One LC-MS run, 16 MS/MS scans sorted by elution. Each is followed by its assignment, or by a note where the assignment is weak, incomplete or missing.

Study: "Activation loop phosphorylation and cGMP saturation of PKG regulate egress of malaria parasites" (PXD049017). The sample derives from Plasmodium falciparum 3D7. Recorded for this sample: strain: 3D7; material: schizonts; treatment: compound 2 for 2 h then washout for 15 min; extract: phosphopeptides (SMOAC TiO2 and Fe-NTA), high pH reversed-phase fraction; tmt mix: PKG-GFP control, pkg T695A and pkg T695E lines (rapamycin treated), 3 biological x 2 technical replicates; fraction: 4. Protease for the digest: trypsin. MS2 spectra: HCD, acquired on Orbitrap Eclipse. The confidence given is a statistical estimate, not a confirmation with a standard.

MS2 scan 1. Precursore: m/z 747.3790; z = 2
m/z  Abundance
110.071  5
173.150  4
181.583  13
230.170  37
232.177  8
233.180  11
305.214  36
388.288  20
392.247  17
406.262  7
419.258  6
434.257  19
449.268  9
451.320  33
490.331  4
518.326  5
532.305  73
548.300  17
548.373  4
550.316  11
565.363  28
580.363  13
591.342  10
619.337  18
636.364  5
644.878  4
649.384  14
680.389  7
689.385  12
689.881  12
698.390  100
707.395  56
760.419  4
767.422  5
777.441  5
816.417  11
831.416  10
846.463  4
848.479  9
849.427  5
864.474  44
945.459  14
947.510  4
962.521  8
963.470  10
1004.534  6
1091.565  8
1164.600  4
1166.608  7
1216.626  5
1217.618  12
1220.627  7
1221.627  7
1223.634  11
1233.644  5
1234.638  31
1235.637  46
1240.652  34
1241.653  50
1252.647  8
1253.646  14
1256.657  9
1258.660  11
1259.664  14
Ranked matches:
#1 (tmtpro)-SGT(ph)PSDNK(tmtpro) - confident
PTMs: a TMTpro tag on the N-terminus, phosphorylation on T3 and a TMTpro tag on K8
Theoretical neutral mass: 1492.7420 Da
Precursor error: +1.0 ppm
Protein match: Uncharacterized protein (PF3D7_0108300, Q8I259)
Observed mass: 1492.743 Da
Order not fixed by the main ion series: none
Labelled peaks:
451.320 y_1
565.363 y_2
680.389 y_3
767.422 y_4
864.474 y_5
392.247 b_1
449.268 b_2
846.463 y_5-H2O
947.510 y_6-H3PO4
1004.534 y_7-H3PO4
532.305 b_3-H3PO4
831.416 b_6-H3PO4
945.459 b_7-H3PO4
698.390 parent-H3PO4^2+
305.214 intact tag

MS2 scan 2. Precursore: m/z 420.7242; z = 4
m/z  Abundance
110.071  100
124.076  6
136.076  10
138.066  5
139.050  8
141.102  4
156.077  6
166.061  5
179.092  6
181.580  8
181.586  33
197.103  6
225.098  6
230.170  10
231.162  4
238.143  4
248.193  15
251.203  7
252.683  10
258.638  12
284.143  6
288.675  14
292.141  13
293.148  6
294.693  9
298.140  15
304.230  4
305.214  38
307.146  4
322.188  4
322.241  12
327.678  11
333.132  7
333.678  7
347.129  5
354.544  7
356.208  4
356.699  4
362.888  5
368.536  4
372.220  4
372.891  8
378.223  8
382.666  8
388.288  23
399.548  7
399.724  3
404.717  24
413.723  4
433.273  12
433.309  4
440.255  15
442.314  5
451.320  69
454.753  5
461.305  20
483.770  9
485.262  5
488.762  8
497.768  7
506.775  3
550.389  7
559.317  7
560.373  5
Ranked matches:
#1 (tmtpro)-RDYS(ph)VSHK(tmtpro) - likely
#2 (tmtpro)-RDYSVS(ph)HK(tmtpro) - unlikely
Positional isomers that this scan does not fully resolve.
Protein match: Ubiquitin-like protein, putative (PF3D7_0922100, Q8I2T2)
Observed mass: 1678.868 Da
Labelled peaks (first sequence):
451.320 y_1
294.693 y_2^2+
231.162 b_1^2+
288.675 b_2^2+
433.309 y_1-H2O
559.317 b_2-NH3
404.717 b_4-H3PO4^2+
497.768 b_6-H3PO4^2+
110.071 imm. H
136.076 imm. Y
305.214 intact tag

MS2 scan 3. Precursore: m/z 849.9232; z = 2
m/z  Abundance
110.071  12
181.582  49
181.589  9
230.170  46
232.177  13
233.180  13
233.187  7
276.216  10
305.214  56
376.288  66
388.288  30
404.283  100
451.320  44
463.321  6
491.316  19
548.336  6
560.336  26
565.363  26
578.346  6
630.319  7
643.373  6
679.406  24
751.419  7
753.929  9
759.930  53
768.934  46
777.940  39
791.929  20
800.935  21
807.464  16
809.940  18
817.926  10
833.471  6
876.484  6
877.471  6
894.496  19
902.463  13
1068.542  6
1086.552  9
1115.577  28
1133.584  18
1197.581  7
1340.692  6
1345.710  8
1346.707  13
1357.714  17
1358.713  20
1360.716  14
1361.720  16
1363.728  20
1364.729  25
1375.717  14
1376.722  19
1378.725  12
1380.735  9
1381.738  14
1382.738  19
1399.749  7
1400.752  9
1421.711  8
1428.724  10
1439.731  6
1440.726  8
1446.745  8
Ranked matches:
#1 (tmtpro)-VSS(ph)M(ox)SQNNK(tmtpro) - likely
#2 (tmtpro)-VSSM(ox)S(ph)QNNK(tmtpro) - unlikely
Positional isomers that this scan does not fully resolve.
Protein match: Uncharacterized protein (PF3D7_1014900, Q8IJP6)
Observed mass: 1697.832 Da
Labelled peaks (first sequence):
451.320 y_1
565.363 y_2
679.406 y_3
807.464 y_4
894.496 y_5
404.283 b_1
491.316 b_2
548.336 y_2-NH3
876.484 y_5-H2O
877.471 y_5-NH3
1197.581 y_8-H3PO4
560.336 b_3-H3PO4
376.288 a_1
463.321 a_2
630.319 a_3
800.935 parent-H3PO4^2+
817.926 parent-CH4SO^2+
305.214 intact tag

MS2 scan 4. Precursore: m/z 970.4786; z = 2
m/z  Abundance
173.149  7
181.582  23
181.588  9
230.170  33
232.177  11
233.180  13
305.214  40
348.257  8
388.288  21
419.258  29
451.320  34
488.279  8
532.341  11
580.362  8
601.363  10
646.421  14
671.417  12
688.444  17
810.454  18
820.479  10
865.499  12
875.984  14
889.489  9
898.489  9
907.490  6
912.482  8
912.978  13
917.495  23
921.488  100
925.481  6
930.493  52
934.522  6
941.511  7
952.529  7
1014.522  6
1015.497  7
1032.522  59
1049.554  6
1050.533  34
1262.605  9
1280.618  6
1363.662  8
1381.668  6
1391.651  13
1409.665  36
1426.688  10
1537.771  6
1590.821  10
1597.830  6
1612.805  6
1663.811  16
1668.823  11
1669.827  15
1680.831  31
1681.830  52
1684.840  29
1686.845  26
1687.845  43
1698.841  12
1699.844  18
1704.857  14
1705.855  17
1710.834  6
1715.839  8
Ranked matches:
#1 (tmtpro)-NLRC(cam)S(ph)DTEEK(tmtpro) - confident
PTMs: a TMTpro tag on the N-terminus, carbamidomethylation on C4, phosphorylation on S5 and a TMTpro tag on K10
Theoretical neutral mass: 1938.9367 Da
Precursor error: +3.0 ppm
Protein match: Crossover junction endonuclease MUS81 (PF3D7_1449400, Q8IKY1)
Observed mass: 1938.943 Da
Order not fixed by the main ion series: C4-S5, T7-E8
Labelled peaks:
451.320 y_1
580.362 y_2
810.454 y_4
925.481 y_5
419.258 b_1
532.341 b_2
688.444 b_3
671.417 b_3-NH3
917.495 b_5-H3PO4
1032.522 b_6-H3PO4
1262.605 b_8-H3PO4
1391.651 b_9-H3PO4
921.488 parent-H3PO4^2+
305.214 intact tag

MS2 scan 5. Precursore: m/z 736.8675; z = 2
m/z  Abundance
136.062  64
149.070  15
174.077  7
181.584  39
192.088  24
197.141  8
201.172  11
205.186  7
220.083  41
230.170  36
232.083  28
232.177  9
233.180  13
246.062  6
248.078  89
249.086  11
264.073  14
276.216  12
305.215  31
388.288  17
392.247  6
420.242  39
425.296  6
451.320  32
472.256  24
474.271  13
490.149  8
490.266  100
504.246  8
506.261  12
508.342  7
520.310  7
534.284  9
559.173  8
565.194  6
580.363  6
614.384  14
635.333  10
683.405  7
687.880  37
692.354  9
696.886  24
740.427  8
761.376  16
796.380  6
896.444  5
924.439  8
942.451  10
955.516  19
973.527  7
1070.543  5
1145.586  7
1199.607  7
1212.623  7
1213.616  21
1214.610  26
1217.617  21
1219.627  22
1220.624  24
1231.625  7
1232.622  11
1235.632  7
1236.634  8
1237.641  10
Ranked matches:
#1 (tmtpro)-DGGTGS(ph)YK(tmtpro) - confident
PTMs: a TMTpro tag on the N-terminus, phosphorylation on S6 and a TMTpro tag on K8
Theoretical neutral mass: 1471.7205 Da
Precursor error: -0.0 ppm
Protein match: VPS13 domain-containing protein, putative (PF3D7_1346400, C0H5H6)
Observed mass: 1471.720 Da
Order not fixed by the main ion series: none
Labelled peaks:
451.320 y_1
614.384 y_2
420.242 b_1
534.284 b_3
635.333 b_4
692.354 b_5
683.405 y_3-H3PO4
740.427 y_4-H3PO4
955.516 y_7-H3PO4
761.376 b_6-H3PO4
924.439 b_7-H3PO4
392.247 a_1
687.880 parent-H3PO4^2+
305.215 intact tag

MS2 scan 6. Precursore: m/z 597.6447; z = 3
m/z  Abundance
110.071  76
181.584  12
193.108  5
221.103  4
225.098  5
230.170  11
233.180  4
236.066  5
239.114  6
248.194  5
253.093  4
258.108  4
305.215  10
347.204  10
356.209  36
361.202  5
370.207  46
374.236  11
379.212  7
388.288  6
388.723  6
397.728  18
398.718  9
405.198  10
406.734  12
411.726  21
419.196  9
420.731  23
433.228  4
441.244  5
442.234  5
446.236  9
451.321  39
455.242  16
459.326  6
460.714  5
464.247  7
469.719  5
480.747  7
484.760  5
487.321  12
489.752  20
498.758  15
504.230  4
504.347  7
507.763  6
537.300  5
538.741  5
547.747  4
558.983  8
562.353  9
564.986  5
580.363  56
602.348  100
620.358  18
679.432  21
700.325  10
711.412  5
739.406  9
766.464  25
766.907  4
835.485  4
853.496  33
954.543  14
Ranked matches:
#1 (tmtpro)-S(ph)LDHTSSVEK(tmtpro) - confident
PTMs: a TMTpro tag on the N-terminus, phosphorylation on S1 and a TMTpro tag on K10
Theoretical neutral mass: 1789.9108 Da
Precursor error: +0.8 ppm
Protein match: WD repeat-containing protein (PF3D7_0606600, C6KSR4)
Observed mass: 1789.912 Da
Order not fixed by the main ion series: S1-D3
Labelled peaks:
451.321 y_1
580.363 y_2
679.432 y_3
766.464 y_4
853.496 y_5
954.543 y_6
700.325 b_3
419.196 b_4^2+
469.719 b_5^2+
562.353 y_2-H2O
835.485 y_5-H2O
537.300 y_7-H2O^2+
487.321 b_2-H3PO4
602.348 b_3-H3PO4
739.406 b_4-H3PO4
370.207 b_4-H3PO4^2+
420.731 b_5-H3PO4^2+
460.714 b_5-H2O^2+
464.247 b_6-H3PO4^2+
504.230 b_6-H2O^2+
507.763 b_7-H3PO4^2+
547.747 b_7-H2O^2+
564.986 parent-H3PO4^3+
221.103 internal-HT-H2O
225.098 internal-DH-CO
239.114 internal-HT
253.093 internal-DH
110.071 imm. H
305.215 intact tag

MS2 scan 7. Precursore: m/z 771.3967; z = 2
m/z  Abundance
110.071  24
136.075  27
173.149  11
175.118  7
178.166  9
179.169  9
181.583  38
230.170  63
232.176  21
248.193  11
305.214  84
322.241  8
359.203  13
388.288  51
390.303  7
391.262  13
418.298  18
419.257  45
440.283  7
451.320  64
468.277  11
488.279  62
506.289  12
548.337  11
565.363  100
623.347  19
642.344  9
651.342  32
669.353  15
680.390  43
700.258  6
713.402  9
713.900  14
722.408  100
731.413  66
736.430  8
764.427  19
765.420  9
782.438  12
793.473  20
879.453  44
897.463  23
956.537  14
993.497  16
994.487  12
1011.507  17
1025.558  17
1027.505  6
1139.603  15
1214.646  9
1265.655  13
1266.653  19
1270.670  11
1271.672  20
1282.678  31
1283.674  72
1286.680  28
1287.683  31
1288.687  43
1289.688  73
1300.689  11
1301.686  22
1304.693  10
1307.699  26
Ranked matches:
#1 (tmtpro)-NS(ph)YLDNK(tmtpro) - confident
PTMs: a TMTpro tag on the N-terminus, phosphorylation on S2 and a TMTpro tag on K7
Theoretical neutral mass: 1540.7784 Da
Precursor error: +0.3 ppm
Protein match: PH domain-containing protein (PF3D7_1141300, Q8IHV2)
Observed mass: 1540.779 Da
Order not fixed by the main ion series: none
Labelled peaks:
451.320 y_1
565.363 y_2
680.390 y_3
793.473 y_4
956.537 y_5
419.257 b_1
548.337 y_2-NH3
1025.558 y_6-H3PO4
488.279 b_2-H3PO4
651.342 b_3-H3PO4
764.427 b_4-H3PO4
879.453 b_5-H3PO4
993.497 b_6-H3PO4
391.262 a_1
722.408 parent-H3PO4^2+
136.075 imm. Y
305.214 intact tag

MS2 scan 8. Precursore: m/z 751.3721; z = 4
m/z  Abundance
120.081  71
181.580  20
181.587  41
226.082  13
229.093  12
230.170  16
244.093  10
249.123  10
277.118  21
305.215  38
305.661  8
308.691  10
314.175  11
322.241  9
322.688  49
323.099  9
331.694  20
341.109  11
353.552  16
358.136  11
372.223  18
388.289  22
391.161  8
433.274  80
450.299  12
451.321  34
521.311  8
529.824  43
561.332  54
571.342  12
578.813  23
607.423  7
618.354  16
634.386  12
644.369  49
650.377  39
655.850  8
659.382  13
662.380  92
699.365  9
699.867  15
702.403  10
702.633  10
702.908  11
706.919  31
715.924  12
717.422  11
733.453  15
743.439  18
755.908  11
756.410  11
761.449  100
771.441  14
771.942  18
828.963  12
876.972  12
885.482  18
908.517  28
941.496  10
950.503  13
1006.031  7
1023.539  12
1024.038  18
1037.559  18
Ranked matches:
#1 (tmtpro)-QQTVFENNEISAT(ph)PRS(ph)ERK(tmtpro) - confident
PTMs: a TMTpro tag on the N-terminus, phosphorylation on T13, phosphorylation on S16 and a TMTpro tag on K19
Theoretical neutral mass: 3001.4557 Da
Precursor error: +1.2 ppm
Protein match: DNA helicase (PF3D7_1211700, Q8I5T4)
Observed mass: 3001.459 Da
Order not fixed by the main ion series: N7-T13, P14-E17
Labelled peaks:
451.321 y_1
607.423 y_2
578.813 y_6^2+
433.274 b_1
561.332 b_2
662.380 b_3
761.449 b_4
908.517 b_5
1037.559 b_6
529.824 y_6-H3PO4^2+
655.850 y_8-H3PO4^2+
699.365 y_9-H3PO4^2+
755.908 y_10-H3PO4^2+
644.369 b_3-H2O
743.439 b_4-H2O
634.386 a_3
733.453 a_4
226.082 internal-EN-H2O
229.093 internal-NN
244.093 internal-EN
249.123 internal-FE-CO
277.118 internal-FE
358.136 internal-ENN
391.161 internal-FEN
120.081 imm. F
305.215 intact tag
699.867 y_9-H3PO4^2+ M+1
756.410 y_10-H3PO4^2+ M+1

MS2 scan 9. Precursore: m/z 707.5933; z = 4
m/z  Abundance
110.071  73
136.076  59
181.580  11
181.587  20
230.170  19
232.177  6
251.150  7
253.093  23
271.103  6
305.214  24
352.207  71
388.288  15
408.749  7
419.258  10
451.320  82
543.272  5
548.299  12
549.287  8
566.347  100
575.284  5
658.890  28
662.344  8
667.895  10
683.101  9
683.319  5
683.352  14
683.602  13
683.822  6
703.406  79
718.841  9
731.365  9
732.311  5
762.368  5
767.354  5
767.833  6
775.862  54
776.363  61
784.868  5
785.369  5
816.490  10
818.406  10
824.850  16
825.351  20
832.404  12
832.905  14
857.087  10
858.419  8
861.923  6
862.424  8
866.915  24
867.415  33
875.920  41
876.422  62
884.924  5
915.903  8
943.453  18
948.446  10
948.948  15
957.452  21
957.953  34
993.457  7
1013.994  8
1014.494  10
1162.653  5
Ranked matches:
#1 (tmtpro)-NENS(ph)FDRSEANISYIHDK(tmtpro) - confident
PTMs: a TMTpro tag on the N-terminus, phosphorylation on S4 and a TMTpro tag on K18
Theoretical neutral mass: 2826.3471 Da
Precursor error: -1.1 ppm
Protein match: GYF domain-containing protein, putative (PF3D7_1312100, Q8IEK0)
Observed mass: 2826.344 Da
Order not fixed by the main ion series: S4-E9, I12-Y14
Labelled peaks:
451.320 y_1
566.347 y_2
703.406 y_3
352.207 y_3^2+
816.490 y_4
408.749 y_4^2+
419.258 b_1
548.299 b_2
662.344 b_3
732.311 b_9^2+
767.833 b_10^2+
824.850 b_11^2+
1162.653 y_7-NH3
731.365 b_4-H3PO4
993.457 b_6-H3PO4
575.284 b_7-H3PO4^2+
683.319 b_9-H3PO4^2+
718.841 b_10-H3PO4^2+
775.862 b_11-H3PO4^2+
832.404 b_12-H3PO4^2+
875.920 b_13-H3PO4^2+
915.903 b_13-H2O^2+
957.452 b_14-H3PO4^2+
1013.994 b_15-H3PO4^2+
683.101 parent-H3PO4^4+
251.150 internal-IH
253.093 internal-HD
110.071 imm. H
136.076 imm. Y
305.214 intact tag
683.352 parent-H3PO4^4+ M+1
683.602 parent-H3PO4^4+ M+2
683.822 b_9-H3PO4^2+ M+1
776.363 b_11-H3PO4^2+ M+1
825.351 b_11^2+ M+1
832.905 b_12-H3PO4^2+ M+1
876.422 b_13-H3PO4^2+ M+1
957.953 b_14-H3PO4^2+ M+1
1014.494 b_15-H3PO4^2+ M+1

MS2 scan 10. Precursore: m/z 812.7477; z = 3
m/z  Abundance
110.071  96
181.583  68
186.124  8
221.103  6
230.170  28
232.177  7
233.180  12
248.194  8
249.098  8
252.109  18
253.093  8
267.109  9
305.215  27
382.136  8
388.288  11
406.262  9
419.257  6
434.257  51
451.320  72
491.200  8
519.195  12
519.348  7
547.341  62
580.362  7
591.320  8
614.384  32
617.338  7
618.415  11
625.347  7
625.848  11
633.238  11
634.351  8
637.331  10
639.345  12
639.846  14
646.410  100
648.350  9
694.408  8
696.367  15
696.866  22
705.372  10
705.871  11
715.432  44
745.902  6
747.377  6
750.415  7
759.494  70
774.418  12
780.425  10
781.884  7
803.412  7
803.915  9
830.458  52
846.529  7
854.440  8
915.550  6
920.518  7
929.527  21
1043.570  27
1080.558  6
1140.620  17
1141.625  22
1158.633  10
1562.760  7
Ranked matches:
#1 (tmtpro)-ELVISS(ph)NEHNVDTYK(tmtpro) - probable
#2 (tmtpro)-ELVIS(ph)SNEHNVDTYK(tmtpro) - unlikely
Positional isomers that this scan does not fully resolve.
PTMs: a TMTpro tag on the N-terminus, phosphorylation on S6 and a TMTpro tag on K15
Theoretical neutral mass: 2435.2231 Da
Precursor error: -0.7 ppm
Protein match: MMS19-like protein, putative (PF3D7_0505000, C0H4C6)
Observed mass: 2435.221 Da
Order not fixed by the main ion series: S6-H9
Labelled peaks (first sequence):
451.320 y_1
614.384 y_2
715.432 y_3
830.458 y_4
929.527 y_5
1043.570 y_6
434.257 b_1
547.341 b_2
646.410 b_3
759.494 b_4
846.529 b_5
915.550 b_6-H3PO4
1158.633 b_8-H3PO4
648.350 b_9-H3PO4^2+
705.372 b_10-H3PO4^2+
406.262 a_1
519.348 a_2
618.415 a_3
249.098 internal-EH-H2O
252.109 internal-HN
267.109 internal-EH
110.071 imm. H
305.215 intact tag
705.871 b_10-H3PO4^2+ M+1

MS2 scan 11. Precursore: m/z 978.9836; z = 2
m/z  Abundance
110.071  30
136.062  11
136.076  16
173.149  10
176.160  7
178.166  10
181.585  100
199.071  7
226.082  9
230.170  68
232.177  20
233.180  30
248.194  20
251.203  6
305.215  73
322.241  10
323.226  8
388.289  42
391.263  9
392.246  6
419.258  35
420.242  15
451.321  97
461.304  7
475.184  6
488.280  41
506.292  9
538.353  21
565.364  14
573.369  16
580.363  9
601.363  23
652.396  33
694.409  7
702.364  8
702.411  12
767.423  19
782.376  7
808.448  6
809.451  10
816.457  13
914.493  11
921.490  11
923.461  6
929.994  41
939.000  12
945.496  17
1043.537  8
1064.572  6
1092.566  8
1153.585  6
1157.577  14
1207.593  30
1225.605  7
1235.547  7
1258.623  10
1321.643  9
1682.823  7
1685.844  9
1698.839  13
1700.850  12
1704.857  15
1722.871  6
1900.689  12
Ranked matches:
#1 (tmtpro)-NS(ph)LTNEFDNSK(tmtpro) - confident
PTMs: a TMTpro tag on the N-terminus, phosphorylation on S2 and a TMTpro tag on K11
Theoretical neutral mass: 1955.9487 Da
Precursor error: +2.0 ppm
Protein match: Uncharacterized protein (PF3D7_1366300, A0A5K1K933)
Observed mass: 1955.953 Da
Order not fixed by the main ion series: S2-L3
Labelled peaks:
451.321 y_1
538.353 y_2
652.396 y_3
767.423 y_4
914.493 y_5
1043.537 y_6
1157.577 y_7
1258.623 y_8
419.258 b_1
488.280 b_2-H3PO4
601.363 b_3-H3PO4
702.411 b_4-H3PO4
782.376 b_4-H2O
816.457 b_5-H3PO4
945.496 b_6-H3PO4
1092.566 b_7-H3PO4
1207.593 b_8-H3PO4
1321.643 b_9-H3PO4
391.263 a_1
929.994 parent-H3PO4^2+
305.215 intact tag

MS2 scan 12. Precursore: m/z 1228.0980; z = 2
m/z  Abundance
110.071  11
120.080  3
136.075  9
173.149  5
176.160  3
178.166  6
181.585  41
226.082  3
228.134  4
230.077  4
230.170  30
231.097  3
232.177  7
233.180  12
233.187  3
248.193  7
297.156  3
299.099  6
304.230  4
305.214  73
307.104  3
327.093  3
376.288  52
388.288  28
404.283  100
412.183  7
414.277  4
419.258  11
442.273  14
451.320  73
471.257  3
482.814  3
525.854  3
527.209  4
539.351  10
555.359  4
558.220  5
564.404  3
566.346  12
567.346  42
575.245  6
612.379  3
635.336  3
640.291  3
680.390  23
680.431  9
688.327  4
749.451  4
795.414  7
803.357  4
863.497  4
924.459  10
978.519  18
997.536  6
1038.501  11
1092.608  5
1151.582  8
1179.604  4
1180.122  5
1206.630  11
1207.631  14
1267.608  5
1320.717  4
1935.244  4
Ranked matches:
#1 (tmtpro)-VYLS(ph)NDIDINEDNDK(tmtpro) - confident
PTMs: a TMTpro tag on the N-terminus, phosphorylation on S4 and a TMTpro tag on K15
Theoretical neutral mass: 2454.1813 Da
Precursor error: +0.1 ppm
Protein match: Amino acid transporter, putative (PF3D7_1208400, Q8I5W4)
Observed mass: 2454.181 Da
Order not fixed by the main ion series: S4-D8
Labelled peaks:
451.320 y_1
566.346 y_2
680.390 y_3
795.414 y_4
924.459 y_5
1038.501 y_6
1151.582 y_7
404.283 b_1
567.346 b_2
680.431 b_3
749.451 b_4-H3PO4
863.497 b_5-H3PO4
978.519 b_6-H3PO4
1206.630 b_8-H3PO4
376.288 a_1
539.351 a_2
228.134 internal-IN
230.077 internal-ND
136.075 imm. Y
305.214 intact tag
1207.631 b_8-H3PO4 M+1

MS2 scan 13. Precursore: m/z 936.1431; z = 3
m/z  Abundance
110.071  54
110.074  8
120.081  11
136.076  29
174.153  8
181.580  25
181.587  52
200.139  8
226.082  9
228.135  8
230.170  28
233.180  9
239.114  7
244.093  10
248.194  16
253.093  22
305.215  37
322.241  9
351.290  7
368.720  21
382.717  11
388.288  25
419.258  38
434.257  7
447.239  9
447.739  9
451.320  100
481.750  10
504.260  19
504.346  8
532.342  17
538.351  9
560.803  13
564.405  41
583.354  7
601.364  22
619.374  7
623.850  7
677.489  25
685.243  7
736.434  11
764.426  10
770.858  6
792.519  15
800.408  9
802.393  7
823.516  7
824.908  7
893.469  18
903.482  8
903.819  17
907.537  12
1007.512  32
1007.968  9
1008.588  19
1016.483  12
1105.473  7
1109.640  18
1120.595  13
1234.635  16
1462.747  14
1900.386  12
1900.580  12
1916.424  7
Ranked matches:
#1 (tmtpro)-NIS(ph)YENLNIDHTTDDLLK(tmtpro) - confident
PTMs: a TMTpro tag on the N-terminus, phosphorylation on S3 and a TMTpro tag on K18
Theoretical neutral mass: 2805.4083 Da
Precursor error: -0.3 ppm
Protein match: AP2 domain transcription factor, putative (PF3D7_0613800, C6KSY0)
Observed mass: 2805.407 Da
Order not fixed by the main ion series: S3-D10
Labelled peaks:
451.320 y_1
564.405 y_2
677.489 y_3
792.519 y_4
907.537 y_5
1008.588 y_6
1109.640 y_7
623.850 y_8^2+
419.258 b_1
532.342 b_2
1007.968 b_14^2+
601.364 b_3-H3PO4
764.426 b_4-H3PO4
893.469 b_5-H3PO4
1007.512 b_6-H3PO4
1120.595 b_7-H3PO4
1234.635 b_8-H3PO4
1462.747 b_10-H3PO4
800.408 b_11-H3PO4^2+
1016.483 b_15-H3PO4^2+
504.346 a_2
903.482 parent-H3PO4^3+
200.139 internal-NL-CO
226.082 internal-EN-H2O
228.135 internal-NL
239.114 internal-HT
244.093 internal-EN
253.093 internal-DH
110.071 imm. H
136.076 imm. Y
305.215 intact tag
903.819 parent-H3PO4^3+ M+1

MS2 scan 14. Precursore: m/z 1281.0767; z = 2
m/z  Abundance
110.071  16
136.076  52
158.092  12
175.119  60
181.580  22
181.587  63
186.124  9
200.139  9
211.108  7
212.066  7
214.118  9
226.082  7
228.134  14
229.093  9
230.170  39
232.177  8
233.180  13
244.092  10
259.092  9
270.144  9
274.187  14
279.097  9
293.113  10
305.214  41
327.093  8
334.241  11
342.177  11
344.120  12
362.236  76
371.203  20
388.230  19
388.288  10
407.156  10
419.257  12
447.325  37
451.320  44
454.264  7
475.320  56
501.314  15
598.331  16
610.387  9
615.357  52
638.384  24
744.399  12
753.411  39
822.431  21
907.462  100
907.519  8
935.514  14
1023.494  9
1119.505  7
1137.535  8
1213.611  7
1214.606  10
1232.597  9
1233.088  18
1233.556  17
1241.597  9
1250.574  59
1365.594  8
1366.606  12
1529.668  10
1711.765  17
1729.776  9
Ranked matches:
#1 (tmtpro)-GLYDS(ph)LYDNNDYENLNVR - confident
PTMs: a TMTpro tag on the N-terminus and phosphorylation on S5
Theoretical neutral mass: 2560.1444 Da
Precursor error: -2.2 ppm
Protein match: Nucleoporin NUP313, putative (PF3D7_1446500, Q8IL08)
Observed mass: 2560.139 Da
Order not fixed by the main ion series: S5-Y7, N9-D11
Labelled peaks:
175.119 y_1
274.187 y_2
388.230 y_3
501.314 y_4
615.357 y_5
744.399 y_6
907.462 y_7
1250.574 y_10
1365.594 y_11
362.236 b_1
475.320 b_2
638.384 b_3
753.411 b_4
158.092 y_1-NH3
371.203 y_3-NH3
598.331 y_5-NH3
1119.505 y_9-NH3
1233.556 y_10-NH3
822.431 b_5-H3PO4
935.514 b_6-H3PO4
1213.611 b_8-H3PO4
334.241 a_1
447.325 a_2
610.387 a_3
186.124 internal-NV-CO
200.139 internal-NL-CO
214.118 internal-NV
226.082 internal-EN-H2O
228.134 internal-NL
229.093 internal-NN
244.092 internal-EN
279.097 internal-YD
293.113 internal-YE
342.177 internal-NLN
344.120 internal-DNN
407.156 internal-YEN
136.076 imm. Y
305.214 intact tag
1214.606 b_8-H3PO4 M+1
1366.606 y_11 M+1

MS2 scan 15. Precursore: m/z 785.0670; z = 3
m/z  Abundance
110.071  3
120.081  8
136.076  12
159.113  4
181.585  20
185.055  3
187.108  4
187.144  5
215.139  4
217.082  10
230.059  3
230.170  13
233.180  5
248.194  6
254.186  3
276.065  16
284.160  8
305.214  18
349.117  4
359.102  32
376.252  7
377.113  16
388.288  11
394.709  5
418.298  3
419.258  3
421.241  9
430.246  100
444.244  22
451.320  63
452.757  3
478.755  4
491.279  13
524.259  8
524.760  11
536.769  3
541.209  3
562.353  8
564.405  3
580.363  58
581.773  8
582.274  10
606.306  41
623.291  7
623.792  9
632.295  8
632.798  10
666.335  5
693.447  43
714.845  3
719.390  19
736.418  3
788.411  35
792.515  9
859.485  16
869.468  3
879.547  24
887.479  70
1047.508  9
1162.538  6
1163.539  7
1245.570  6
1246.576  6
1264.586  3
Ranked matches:
#1 (tmtpro)-ADDIS(ph)VC(cam)DTISVIEK(tmtpro) - confident
PTMs: a TMTpro tag on the N-terminus, phosphorylation on S5, carbamidomethylation on C7 and a TMTpro tag on K15
Theoretical neutral mass: 2352.1781 Da
Precursor error: +0.5 ppm
Protein match: Polyadenylate-binding protein-interacting protein 1, putative (PF3D7_1107300, Q8IIS9)
Observed mass: 2352.179 Da
Order not fixed by the main ion series: S5-I10
Labelled peaks:
451.320 y_1
580.363 y_2
693.447 y_3
792.515 y_4
879.547 y_5
376.252 b_1
491.279 b_2
606.306 b_3
719.390 b_4
562.353 y_2-H2O
788.411 b_5-H3PO4
887.479 b_6-H3PO4
1047.508 b_7-H3PO4
1162.538 b_8-H3PO4
159.113 internal-SV-CO
187.108 internal-SV
187.144 internal-TI-CO
215.139 internal-TI
217.082 internal-DT
276.065 internal-C(cam)D
359.102 internal-C(cam)DT-H2O
377.113 internal-C(cam)DT
305.214 intact tag
1163.539 b_8-H3PO4 M+1

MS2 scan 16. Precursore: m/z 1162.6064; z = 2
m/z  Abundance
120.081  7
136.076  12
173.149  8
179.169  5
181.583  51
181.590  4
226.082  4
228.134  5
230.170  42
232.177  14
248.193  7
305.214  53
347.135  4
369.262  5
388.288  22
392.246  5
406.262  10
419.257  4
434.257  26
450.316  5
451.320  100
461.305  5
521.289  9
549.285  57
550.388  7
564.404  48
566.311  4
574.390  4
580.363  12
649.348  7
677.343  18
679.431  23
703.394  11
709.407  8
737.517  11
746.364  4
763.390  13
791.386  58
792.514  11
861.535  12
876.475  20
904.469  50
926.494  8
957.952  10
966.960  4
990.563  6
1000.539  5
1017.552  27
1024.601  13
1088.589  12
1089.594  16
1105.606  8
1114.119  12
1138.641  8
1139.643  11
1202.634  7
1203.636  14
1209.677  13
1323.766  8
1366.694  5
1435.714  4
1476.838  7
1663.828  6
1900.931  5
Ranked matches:
#1 (tmtpro)-EDQNLLANYS(ph)IDIK(tmtpro) - confident
PTMs: a TMTpro tag on the N-terminus, phosphorylation on S10 and a TMTpro tag on K14
Theoretical neutral mass: 2323.1958 Da
Precursor error: +1.1 ppm
Protein match: Uncharacterized protein (PF3D7_1132400, Q8II41)
Observed mass: 2323.198 Da
Order not fixed by the main ion series: Y9-S10
Labelled peaks:
451.320 y_1
564.404 y_2
679.431 y_3
792.514 y_4
434.257 b_1
549.285 b_2
677.343 b_3
791.386 b_4
904.469 b_5
1017.552 b_6
1088.589 b_7
1202.634 b_8
861.535 y_5-H3PO4
1024.601 y_6-H3PO4
1138.641 y_7-H3PO4
1209.677 y_8-H3PO4
406.262 a_1
521.289 a_2
649.348 a_3
763.390 a_4
876.475 a_5
228.134 internal-NL
136.076 imm. Y
305.214 intact tag
1089.594 b_7 M+1
1139.643 y_7-H3PO4 M+1